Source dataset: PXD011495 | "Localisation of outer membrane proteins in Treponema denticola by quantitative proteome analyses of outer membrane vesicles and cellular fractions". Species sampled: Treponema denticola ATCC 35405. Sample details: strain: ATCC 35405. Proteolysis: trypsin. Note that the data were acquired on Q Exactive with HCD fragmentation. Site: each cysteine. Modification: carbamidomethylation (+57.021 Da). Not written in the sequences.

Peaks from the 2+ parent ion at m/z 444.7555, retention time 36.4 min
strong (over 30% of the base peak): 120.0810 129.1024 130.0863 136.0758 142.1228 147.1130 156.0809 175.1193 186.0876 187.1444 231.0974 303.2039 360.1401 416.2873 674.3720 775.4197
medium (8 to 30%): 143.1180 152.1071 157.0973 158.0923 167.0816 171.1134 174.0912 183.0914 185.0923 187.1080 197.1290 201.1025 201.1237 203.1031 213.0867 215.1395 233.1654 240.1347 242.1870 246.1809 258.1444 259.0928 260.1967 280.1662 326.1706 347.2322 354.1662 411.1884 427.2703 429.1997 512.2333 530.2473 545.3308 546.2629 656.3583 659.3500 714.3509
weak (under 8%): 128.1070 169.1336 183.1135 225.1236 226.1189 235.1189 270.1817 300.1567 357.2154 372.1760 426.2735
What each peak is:
mz,ion
129.10,y1-H2O+
130.09,y1-NH3+
147.11,y1+
187.14,a2+
197.13,b2-H2O+
215.14,b2+
246.18,y2+
270.18,IGV internal
300.16,EIG internal
303.20,y3+
326.17,b3-H2O+
354.17,EEI-H2O internal
360.14,TEE internal
372.18,EEI internal
416.29,y4+
429.20,EEIG internal
545.33,y5+
656.36,y6-H2O+
674.37,y6+
775.42,y7+
Match: ITEEIGVK
Estimated probability: 99%
Lower-ranked matches: none close
Calculated monoisotopic mass: 887.4964 Da
Precursor error: +0.1 ppm
Intensity explained: 46%
Cleavages seen: 7 of 7
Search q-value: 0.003
From protein: Lipoprotein (TDE_2188, Q73KM9)
Observed mass: 887.496 Da
Stretches of unproven order: none